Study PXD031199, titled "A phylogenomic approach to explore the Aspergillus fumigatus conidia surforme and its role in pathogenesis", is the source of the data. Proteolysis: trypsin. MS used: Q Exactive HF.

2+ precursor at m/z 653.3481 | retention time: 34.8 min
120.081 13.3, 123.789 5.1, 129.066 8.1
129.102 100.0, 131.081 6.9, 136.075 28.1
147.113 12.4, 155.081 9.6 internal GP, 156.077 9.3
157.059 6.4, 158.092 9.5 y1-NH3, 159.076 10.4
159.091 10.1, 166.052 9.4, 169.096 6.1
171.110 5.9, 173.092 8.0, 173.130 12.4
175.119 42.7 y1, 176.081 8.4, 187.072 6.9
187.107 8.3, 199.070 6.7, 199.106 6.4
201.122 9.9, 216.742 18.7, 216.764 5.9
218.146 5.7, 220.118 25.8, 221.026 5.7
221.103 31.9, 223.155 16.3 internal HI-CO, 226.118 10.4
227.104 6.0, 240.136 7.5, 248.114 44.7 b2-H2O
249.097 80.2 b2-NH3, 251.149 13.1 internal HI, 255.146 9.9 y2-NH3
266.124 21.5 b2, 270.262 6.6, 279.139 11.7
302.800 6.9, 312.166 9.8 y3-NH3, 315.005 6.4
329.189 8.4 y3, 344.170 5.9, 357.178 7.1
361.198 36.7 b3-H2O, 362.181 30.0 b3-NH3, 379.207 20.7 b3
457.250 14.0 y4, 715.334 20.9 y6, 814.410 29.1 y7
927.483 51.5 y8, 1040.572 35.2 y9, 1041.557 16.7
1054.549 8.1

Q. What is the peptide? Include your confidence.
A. QHIIVEEQGPR
Match confidence: 0.99
Next best: -

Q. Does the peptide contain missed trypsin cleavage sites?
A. The peptide contains none.

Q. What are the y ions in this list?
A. y1, y3, y4, y6, y7, y8 and y9.

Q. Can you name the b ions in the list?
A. b2 and b3.

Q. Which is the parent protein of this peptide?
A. Transcription factor BYE1 (IFM53868_00623, A0ABQ1A223, Aspergillus udagawae), residues 411 to 421 (other genes whose proteins hold it: 6).